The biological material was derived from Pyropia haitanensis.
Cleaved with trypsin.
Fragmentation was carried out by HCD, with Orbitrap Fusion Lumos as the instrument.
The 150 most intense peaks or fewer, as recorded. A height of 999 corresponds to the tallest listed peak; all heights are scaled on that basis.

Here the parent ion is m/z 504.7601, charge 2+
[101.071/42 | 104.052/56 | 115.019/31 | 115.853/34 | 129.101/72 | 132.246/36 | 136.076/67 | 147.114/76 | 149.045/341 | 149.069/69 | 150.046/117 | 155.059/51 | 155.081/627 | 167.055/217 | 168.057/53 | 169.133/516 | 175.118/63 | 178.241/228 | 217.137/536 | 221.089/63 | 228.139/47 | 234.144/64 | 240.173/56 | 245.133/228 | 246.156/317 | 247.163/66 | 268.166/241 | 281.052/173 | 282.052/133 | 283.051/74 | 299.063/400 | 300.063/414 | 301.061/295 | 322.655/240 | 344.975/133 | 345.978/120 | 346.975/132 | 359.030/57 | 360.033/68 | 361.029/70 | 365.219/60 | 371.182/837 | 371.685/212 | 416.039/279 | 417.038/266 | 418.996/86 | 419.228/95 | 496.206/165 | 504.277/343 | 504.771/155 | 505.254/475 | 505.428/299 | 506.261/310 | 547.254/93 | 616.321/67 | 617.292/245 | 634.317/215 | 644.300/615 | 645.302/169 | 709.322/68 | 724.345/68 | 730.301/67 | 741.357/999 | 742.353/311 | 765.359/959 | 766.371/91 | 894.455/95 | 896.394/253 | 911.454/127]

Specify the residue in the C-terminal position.
R, that is, arginine.

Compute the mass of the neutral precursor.
The neutral mass is 1007.506 Da, from (m/z − 1.00728) × 2.

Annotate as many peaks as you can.
175.118 y1 +R, 246.156 y2 +A, 547.254 y5 +GED, 644.300 y6 +P, 322.655 y6(2+), 741.357 y7 +P, 371.182 y7(2+), 911.454 y9 +GL, 155.081 b2 +PG, 268.166 b3 +L, 365.219 b4 +P, 240.173 a3, 496.206 PPGED internal, 371.685 y7(2+) M+1, 645.302 y6 M+1

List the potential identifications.
PGLPPGEDAR
Estimated probability: 99%

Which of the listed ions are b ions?
b2, b3 and b4.

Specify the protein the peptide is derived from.
Uncharacterized protein (I4F81_000088, A0ACC3BI90, Pyropia yezoensis), residues 145 to 154.